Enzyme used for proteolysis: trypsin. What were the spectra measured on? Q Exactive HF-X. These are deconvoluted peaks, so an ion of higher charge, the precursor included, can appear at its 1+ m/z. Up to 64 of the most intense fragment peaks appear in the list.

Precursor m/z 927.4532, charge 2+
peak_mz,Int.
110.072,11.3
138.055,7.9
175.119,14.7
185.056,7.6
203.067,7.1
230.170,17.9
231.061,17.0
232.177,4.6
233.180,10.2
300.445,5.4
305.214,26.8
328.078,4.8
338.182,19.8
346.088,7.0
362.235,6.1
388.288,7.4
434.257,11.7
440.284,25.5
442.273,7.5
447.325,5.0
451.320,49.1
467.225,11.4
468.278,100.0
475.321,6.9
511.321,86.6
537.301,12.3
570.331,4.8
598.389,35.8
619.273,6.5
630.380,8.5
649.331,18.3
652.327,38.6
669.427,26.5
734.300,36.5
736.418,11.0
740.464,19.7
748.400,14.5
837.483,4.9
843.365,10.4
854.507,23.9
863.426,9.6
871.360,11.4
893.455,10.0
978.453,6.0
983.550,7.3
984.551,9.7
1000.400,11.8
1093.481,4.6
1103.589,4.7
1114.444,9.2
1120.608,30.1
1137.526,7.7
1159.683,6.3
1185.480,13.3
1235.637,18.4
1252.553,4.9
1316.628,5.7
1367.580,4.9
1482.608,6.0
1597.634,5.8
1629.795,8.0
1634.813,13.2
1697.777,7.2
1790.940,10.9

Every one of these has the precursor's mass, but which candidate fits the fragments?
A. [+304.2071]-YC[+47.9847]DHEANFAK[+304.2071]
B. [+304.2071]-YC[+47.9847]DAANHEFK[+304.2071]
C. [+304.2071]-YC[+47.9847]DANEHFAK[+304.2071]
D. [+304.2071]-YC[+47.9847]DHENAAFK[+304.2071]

D fits best. For the b and y ions, the match counts are 12 for A, 7 for B, 8 for C and 15 for D.

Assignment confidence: 90%
Peak annotations: 110.072: immonium H; 305.214: whole tag; 440.284: a1; 451.320: y1; 468.278: b1; 598.389: y2; 619.273: b2; 669.427: y3; 734.300: b3; 740.464: y4; 837.483: y5-NH3; 843.365: a4; 854.507: y5; 871.360: b4; 983.550: y6; 1000.400: b5; 1103.589: y7-NH3; 1114.444: b6; 1120.608: y7; 1185.480: b7; 1235.637: y8